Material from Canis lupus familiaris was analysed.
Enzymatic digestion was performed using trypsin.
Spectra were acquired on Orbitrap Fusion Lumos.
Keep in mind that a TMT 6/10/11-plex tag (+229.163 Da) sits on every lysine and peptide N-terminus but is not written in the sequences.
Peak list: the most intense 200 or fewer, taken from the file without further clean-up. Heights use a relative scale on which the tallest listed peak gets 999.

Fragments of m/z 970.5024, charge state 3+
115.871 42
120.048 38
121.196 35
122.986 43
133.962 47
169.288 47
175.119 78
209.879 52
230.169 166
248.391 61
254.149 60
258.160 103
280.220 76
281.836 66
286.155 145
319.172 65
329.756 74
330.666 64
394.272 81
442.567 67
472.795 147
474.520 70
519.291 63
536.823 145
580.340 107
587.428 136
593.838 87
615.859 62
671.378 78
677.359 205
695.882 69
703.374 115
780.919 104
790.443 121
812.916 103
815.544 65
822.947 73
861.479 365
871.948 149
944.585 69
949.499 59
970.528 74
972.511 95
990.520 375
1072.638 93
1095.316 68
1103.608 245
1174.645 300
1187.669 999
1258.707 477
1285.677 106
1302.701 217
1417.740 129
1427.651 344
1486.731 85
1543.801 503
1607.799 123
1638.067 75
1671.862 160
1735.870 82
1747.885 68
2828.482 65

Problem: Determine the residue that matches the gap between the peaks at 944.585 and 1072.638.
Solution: Peak-to-peak difference 128.053; matches glutamine (Q), residue mass 128.059.

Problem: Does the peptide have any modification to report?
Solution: Yes. Modification entry: oxidation on M8.

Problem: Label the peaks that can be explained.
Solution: y1 (175.119), y3 (319.172), y5 (519.291), y7 (677.359), y8 (790.443), y9 (861.479), y10 (990.520), y11 (1103.608), y12 (1174.645), y13 (1302.701), y14 (1417.740), b1 (587.428), b3 (815.544), b4 (944.585), b4²⁺ (472.795), b5 (1072.638), b5²⁺ (536.823), b6 (1187.669), b7 (1258.707), b8²⁺ (703.374), b10 (1607.799), b11 (1735.870), y7-NH3²⁺ (330.666), y10-H2O (972.511), y13-NH3 (1285.677), b10-CH4SO (1543.801), b11-CH4SO (1671.862), intact tag (230.169)

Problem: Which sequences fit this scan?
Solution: KVEEQDAM[Oxidation]SDQALEALSASLGSR (firm, 99%)

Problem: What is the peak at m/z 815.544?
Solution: At m/z 815.544: b3, corresponding to the first 3 residues (KVE), charge 1+.

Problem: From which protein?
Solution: Calpastatin (CAST, A0A8C0N720), residues 369 to 391.

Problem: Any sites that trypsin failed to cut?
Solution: Number missed: 1, directly after K1.